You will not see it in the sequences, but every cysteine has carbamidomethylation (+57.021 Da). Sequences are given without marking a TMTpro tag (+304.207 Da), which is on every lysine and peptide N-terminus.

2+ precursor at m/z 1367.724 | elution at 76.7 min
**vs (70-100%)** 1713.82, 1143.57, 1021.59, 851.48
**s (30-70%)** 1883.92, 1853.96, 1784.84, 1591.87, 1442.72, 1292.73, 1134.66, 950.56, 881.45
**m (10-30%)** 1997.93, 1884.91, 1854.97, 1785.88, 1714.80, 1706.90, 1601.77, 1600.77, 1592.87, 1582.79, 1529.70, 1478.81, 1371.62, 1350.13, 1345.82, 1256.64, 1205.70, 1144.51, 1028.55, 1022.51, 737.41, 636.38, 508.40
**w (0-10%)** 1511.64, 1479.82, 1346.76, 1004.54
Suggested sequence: TTTGTDFDLDASAIAVNTQGK - confident
Modifications: only the fixed ones
Calculated mass: 2733.4318 Da
Share of listed intensity explained: 98%
Organism: Streptomyces formicae
Observed mass: 2733.433 Da
Order not shown by the fragments: T1-D6, G20-K21
Assignments: 508.40 (y2), 636.38 (y3), 737.41 (y4), 851.48 (y5), 881.45 (b6), 950.56 (y6), 1004.54 (y7-NH3), 1021.59 (y7), 1022.51 (y7 M+1), 1028.55 (b7), 1134.66 (y8), 1143.57 (b8), 1144.51 (b8 M+1), 1205.70 (y9), 1256.64 (b9), 1292.73 (y10), 1345.82 (y11-H2O), 1371.62 (b10), 1442.72 (b11), 1478.81 (y12), 1479.82 (y12 M+1), 1511.64 (b12-H2O), 1529.70 (b12), 1582.79 (b13-H2O), 1591.87 (y13), 1592.87 (y13 M+1), 1600.77 (b13), 1601.77 (b13 M+1), 1706.90 (y14), 1713.82 (b14), 1714.80 (b14 M+1), 1784.84 (b15), 1785.88 (b15 M+1), 1853.96 (y15), 1854.97 (y15 M+1), 1883.92 (b16), 1884.91 (b16 M+1), 1997.93 (b17)

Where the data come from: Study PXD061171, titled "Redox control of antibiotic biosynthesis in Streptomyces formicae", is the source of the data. The biological material was derived from Streptomyces formicae. Experimental condition: material: whole-cell biomass; medium: SFM agar; time: 5 days growth. Digestion: trypsin. Recorded with CID fragmentation (instrument: Orbitrap Eclipse). Expect fragment mass errors of up to 0.5 m/z.